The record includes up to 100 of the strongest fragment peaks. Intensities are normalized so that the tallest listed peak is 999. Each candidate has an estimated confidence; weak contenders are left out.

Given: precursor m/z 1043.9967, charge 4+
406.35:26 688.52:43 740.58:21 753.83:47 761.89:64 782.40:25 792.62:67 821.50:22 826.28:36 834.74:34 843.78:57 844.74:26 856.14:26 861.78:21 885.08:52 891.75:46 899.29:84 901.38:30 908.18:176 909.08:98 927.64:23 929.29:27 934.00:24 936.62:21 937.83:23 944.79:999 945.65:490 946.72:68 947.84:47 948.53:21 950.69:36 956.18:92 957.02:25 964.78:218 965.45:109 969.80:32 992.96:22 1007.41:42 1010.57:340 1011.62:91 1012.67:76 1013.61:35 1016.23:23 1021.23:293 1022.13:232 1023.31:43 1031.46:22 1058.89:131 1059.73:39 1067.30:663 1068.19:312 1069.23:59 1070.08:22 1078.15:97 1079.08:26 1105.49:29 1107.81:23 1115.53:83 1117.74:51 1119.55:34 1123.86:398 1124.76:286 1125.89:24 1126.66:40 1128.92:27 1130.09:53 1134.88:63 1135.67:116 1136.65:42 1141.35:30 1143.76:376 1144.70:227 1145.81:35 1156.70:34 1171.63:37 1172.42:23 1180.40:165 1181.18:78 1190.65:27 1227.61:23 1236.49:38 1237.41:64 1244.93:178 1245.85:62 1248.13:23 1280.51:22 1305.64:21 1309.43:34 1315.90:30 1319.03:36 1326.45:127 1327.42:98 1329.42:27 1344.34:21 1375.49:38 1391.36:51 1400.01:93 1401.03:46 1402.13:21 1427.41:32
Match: ADN(+0.98)NFNKEQQNAFYEILNMPNLNEEQRN(+0.98)GFIQSLK
Conf.: 0.15
Alternatives: ADNN(+0.98)FNKEQQNAFYEILNMPNLNEEQRN(+0.98)GFIQSLK (0.15); ADNNFN(+0.98)KEQQNAFYEILNMPNLNEEQRN(+0.98)GFIQSLK (0.10); ADNNFNKEQ(+0.98)QNAFYEILNMPNLNEEQRN(+0.98)GFIQSLK (0.05)
Annotated peaks for the first candidate:
b15^2: 908.18
y16^2: 944.79
b16^2: 964.78
b17^2: 1021.23
y18^2: 1067.30
b18^2: 1078.15
y19^2 or y28^3: 1123.86
b19^2: 1143.76
y20^2: 1180.40
b10: 1190.65
y21^2: 1244.93
y22^2: 1326.45
b12: 1375.49
y23^2: 1400.01

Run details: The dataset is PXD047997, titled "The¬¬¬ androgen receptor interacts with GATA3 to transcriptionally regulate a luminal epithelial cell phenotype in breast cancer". Taxonomy: Homo sapiens. Sample conditions: material: breast cancer cell line chromatin; extract: chromatin immunoprecipitation (RIME). Proteins were digested with trypsin. Mass spectrometer: LTQ Orbitrap Velos. Fragmentation method: CID. The fragment scans are low resolution (about ±0.5 m/z).